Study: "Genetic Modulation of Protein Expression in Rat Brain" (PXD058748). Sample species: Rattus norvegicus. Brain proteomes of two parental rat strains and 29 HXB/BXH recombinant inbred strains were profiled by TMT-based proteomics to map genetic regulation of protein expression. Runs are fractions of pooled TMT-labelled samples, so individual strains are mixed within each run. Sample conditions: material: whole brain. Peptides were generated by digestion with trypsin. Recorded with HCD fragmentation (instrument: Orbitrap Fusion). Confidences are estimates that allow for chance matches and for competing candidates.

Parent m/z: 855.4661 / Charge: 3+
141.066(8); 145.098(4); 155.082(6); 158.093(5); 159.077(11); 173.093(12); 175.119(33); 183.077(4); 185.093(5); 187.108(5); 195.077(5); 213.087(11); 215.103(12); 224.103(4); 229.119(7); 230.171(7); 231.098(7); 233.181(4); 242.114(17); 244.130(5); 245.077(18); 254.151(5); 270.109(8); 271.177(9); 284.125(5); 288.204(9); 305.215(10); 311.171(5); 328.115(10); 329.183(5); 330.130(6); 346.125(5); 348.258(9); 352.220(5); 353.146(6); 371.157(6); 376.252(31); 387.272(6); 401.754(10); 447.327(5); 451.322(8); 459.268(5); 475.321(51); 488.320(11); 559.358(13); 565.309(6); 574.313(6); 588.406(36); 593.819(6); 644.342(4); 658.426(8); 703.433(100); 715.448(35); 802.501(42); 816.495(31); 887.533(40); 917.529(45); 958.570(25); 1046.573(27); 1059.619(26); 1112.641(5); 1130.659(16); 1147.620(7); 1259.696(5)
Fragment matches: internal TG-H2O at 141.066, internal AT-CO at 145.098, internal AT-H2O at 155.082, y1-NH3 at 158.093, internal TG at 159.077, internal AT at 173.093, y1 at 175.119, internal DV-CO at 187.108, internal ET-H2O at 213.087, internal DV at 215.103, internal LD at 229.119, internal ET at 231.098, internal ATA at 244.130, internal DE at 245.077, y2-NH3 at 271.177, y2 at 288.204, intact tag at 305.215, internal DET-H2O at 328.115, internal ATGV at 329.183, internal DVD at 330.130, internal DET at 346.125, a1 at 348.258, b1 at 376.252, y3 at 387.272, a2 at 447.327, b2 at 475.321, y4 at 488.320, y5 at 559.358, b3 at 588.406, y6 at 658.426, b4 at 703.433, y7 at 715.448, b5 at 802.501, y8 at 816.495, y9 at 887.533, b6 at 917.529, y10 at 958.570, b7 at 1046.573, y11 at 1059.619, y12-H2O at 1112.641, y12 at 1130.659, b8 at 1147.620, y13 at 1259.696
Sequence: (tmtpro)-AVLDVDETGTEATAATGVATVIR
Estimated probability: 99%
Also possible: none close
Chemical formula: C103[13C]7H187N27[15N]2O40
Calculated monoisotopic mass: 2563.3666 Da
Cleavages seen: 21 of 22
Protein: Serine protease inhibitor A3L (Serpina3l, P05544)
Residues the ladder does not order: G9-T10